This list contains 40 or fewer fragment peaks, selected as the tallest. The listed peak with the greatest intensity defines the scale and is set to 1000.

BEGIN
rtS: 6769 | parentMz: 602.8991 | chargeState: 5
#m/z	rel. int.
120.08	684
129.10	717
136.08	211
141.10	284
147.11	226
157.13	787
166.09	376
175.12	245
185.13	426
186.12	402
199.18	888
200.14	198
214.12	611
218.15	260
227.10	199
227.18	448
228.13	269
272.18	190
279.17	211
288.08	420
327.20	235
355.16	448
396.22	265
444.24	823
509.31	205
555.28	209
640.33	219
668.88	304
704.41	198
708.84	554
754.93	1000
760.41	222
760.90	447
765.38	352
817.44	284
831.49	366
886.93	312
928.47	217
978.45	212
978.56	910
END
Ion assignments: 147.11: y1 +K; 218.15: y2 +A; 444.24: y4 +PE; 817.44: y7 +HHV; 708.84: y12++; 765.38: y13++ +L; 886.93: y15++ +NE; 185.13: b2 +AI; 640.33: b6; 129.10: y1-H2O; 200.14: y2-H2O; 157.13: a2; 288.08: internal-DGD; 355.16: internal-PEQ
Putative IDs:
* AITPEQVLDGDVNELTDM(ox)VHHHVPEAK | probable, 90%
Mods: oxidation on M18 | Matched intensity: 38% | Cleavages seen: 9 of 26 | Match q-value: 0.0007 | Measured neutral mass: 3009.459 Da

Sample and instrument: Source species: Bos taurus. Experimental condition: material: rod outer segment membranes. The sample was digested using trypsin. Acquisition details: instrument Orbitrap Exploris 480, fragmentation HCD.